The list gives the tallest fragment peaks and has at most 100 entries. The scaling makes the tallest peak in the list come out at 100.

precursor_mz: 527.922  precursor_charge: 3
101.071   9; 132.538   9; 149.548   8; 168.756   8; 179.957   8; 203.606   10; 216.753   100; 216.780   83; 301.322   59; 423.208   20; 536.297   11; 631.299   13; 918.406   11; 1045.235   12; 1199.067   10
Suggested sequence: REHLQAESPEEEK (very likely)
Modifications: none | Molecular formula: C65H104N20O26 | Theoretical neutral mass: 1580.7431 Da | Backbone bonds with an ion: 4 of 12 | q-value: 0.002 | Protein's organism: Mus musculus | Neutral mass: 1580.744 Da | Order not fixed by the main ion series: R1-H3, A6-S8, P9-K13
Identified fragments: 101.071 = Imm-Q, 423.208 = b3, 536.297 = b4, 631.299 = y5, 918.406 = y8

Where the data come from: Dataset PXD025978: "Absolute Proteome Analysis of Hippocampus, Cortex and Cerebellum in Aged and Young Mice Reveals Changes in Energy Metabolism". The sample was prepared from Mus musculus. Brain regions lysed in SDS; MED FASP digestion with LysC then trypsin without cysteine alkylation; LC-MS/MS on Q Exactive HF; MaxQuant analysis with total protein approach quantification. Experimental condition: strain: C57BL/10J; extract: SDS lysate, MED FASP LysC and trypsin digest. Protease: trypsin. Note that the data were acquired on Q Exactive HF with HCD fragmentation.